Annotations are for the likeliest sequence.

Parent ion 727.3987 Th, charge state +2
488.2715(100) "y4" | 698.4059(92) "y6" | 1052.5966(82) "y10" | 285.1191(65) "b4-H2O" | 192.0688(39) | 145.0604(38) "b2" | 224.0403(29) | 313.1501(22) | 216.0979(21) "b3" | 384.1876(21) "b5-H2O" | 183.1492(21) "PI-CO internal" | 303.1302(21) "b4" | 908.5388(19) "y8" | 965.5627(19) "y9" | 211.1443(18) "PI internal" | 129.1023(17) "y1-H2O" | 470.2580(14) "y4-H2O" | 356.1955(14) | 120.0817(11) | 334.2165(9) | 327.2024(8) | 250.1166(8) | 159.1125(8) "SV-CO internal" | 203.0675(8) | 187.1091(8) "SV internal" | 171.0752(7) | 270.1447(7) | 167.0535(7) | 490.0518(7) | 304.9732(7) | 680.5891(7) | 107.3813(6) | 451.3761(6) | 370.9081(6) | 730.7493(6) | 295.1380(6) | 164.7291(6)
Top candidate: SGASVSGPIPLPTE[Methyl]K
Reliability: very likely
PTMs: methylation on E14 | Molecular formula: C64H108N16O22 | Mass error: +0.3 ppm | Matched intensity: 71% | Cleavages seen: 8 of 14 | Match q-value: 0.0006 | Protein match: Small ribosomal subunit protein uS10 (rpsJ, P21471) | Measured neutral mass: 1452.783 Da

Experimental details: This sample is of Bacillus subtilis subsp. subtilis str. 168 origin. Sample details: strain: 168. Digested with trypsin. Run on Q Exactive.